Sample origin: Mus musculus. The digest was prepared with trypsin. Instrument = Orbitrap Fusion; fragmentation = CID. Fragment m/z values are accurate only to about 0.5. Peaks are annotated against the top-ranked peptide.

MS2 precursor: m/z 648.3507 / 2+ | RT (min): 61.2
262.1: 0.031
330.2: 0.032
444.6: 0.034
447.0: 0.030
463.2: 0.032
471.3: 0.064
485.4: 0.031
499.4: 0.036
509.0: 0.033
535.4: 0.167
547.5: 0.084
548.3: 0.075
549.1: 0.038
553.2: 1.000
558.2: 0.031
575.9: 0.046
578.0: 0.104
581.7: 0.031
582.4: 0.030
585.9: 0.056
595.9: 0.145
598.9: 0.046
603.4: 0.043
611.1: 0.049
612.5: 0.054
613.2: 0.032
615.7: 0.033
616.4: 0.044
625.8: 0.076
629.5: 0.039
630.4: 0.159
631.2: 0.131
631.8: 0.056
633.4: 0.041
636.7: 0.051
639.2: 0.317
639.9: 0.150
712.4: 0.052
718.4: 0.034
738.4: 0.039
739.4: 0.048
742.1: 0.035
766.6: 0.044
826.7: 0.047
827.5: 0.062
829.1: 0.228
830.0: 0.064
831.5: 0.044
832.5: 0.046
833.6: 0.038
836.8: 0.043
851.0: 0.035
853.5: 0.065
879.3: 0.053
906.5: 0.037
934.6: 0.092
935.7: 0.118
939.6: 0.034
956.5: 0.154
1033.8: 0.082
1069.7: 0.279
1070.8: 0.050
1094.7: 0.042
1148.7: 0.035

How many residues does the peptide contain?
11 residues long.

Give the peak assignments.
* 535.4 = y9++
* 639.2 = precursor-H2O++
* 712.4 = y6
* 827.5 = y7
* 939.6 = y8-NH3
* 956.5 = y8
* 1069.7 = y9
* 1070.8 = y9 isotope

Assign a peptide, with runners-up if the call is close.
ILIEDSDQNLK[+8.0142]
Reliability: 0.99

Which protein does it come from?
AP-3 complex subunit delta-1 (Ap3d1, O54774), residues 310 to 320.

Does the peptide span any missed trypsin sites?
None were missed.

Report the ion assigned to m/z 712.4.
The peak at m/z 712.4 comes from y6, that is, the last 6 residues (SDQNLK), charge 1+.

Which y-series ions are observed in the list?
y6, y7, y8 and y9.